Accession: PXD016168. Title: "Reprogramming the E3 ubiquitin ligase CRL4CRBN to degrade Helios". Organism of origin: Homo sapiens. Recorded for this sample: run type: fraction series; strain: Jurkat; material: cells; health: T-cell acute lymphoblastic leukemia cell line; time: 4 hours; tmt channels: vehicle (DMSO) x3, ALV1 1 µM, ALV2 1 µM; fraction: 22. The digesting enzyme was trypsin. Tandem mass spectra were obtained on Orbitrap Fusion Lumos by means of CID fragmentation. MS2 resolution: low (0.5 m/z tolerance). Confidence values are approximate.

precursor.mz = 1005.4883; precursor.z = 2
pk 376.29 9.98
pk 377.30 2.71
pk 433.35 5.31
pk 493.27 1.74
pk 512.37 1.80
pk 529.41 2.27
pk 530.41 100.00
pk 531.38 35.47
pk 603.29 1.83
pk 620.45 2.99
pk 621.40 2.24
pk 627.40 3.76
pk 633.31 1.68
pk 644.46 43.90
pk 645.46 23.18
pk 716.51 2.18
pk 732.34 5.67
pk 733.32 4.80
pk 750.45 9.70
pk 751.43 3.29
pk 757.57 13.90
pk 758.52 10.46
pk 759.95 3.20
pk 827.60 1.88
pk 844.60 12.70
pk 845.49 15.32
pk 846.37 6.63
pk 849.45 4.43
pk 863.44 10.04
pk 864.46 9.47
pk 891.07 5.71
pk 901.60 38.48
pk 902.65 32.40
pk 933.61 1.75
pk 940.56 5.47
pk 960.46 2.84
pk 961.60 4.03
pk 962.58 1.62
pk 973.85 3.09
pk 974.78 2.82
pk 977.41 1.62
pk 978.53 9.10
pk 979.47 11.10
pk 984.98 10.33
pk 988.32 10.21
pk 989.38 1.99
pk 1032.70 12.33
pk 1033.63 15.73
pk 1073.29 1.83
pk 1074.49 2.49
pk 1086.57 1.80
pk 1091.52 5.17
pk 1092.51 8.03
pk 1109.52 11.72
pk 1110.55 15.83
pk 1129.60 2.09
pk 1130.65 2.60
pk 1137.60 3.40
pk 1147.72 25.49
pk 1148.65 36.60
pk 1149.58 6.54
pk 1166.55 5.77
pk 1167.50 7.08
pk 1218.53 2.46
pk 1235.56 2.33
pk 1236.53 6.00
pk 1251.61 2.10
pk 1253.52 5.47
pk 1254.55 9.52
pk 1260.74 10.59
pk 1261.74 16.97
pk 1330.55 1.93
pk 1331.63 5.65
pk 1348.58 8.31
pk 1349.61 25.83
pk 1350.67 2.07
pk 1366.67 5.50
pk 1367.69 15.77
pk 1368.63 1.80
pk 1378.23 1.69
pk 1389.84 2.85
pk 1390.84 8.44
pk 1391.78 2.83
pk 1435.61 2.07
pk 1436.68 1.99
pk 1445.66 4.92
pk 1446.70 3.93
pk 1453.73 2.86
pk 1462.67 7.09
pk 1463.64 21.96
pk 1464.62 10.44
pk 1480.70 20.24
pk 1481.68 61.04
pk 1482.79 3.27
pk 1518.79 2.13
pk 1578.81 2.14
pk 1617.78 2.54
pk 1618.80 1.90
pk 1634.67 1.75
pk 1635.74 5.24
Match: TEFDQEIDMGSLNPGK(tmt)
Confidence in the match: near certain
Formula: C83[13C]4H137N20[15N]O31S; Calculated mass: 2008.9615 Da; Error: +0.3 ppm; From protein: Hexokinase-2 (HK2, P52789); Location: 275-290; Species: Homo sapiens; Order taken from the database: T1-D4
Fragment annotation:
ion	m/z
y3	530.41
y4	644.46
y7	901.60
y3 M+1	531.38
b12-NH3	1349.61
y9	1147.72
y4 M+1	645.46
b13-NH3	1463.64
b13	1480.70
b7-H2O	845.49
y5	757.57
y6	844.60
y8	1032.70
b9	1109.52
y10	1260.74
b13-NH3 M+1	1464.62
b7	863.44
y1	376.29
b6	750.45
b8	978.53
b12-H2O	1348.58
b9-NH3	1092.51
b13-H2O	1462.67
b11-NH3	1236.53
b10	1166.55
b6-H2O	732.34
b12	1366.67
b11	1253.52
y2	433.35
b9-H2O	1091.52
y4-NH3	627.40
b6 M+1	751.43
y11	1389.84
b8-H2O	960.46
y1 M+1	377.30
y9-NH3	1130.65
b15-NH3	1617.78
b11-H2O	1235.56
y9-H2O	1129.60
b12-NH3 M+1	1350.67
b15-NH3 M+1	1618.80
b5-H2O	603.29
y3-H2O	512.37
b4	493.27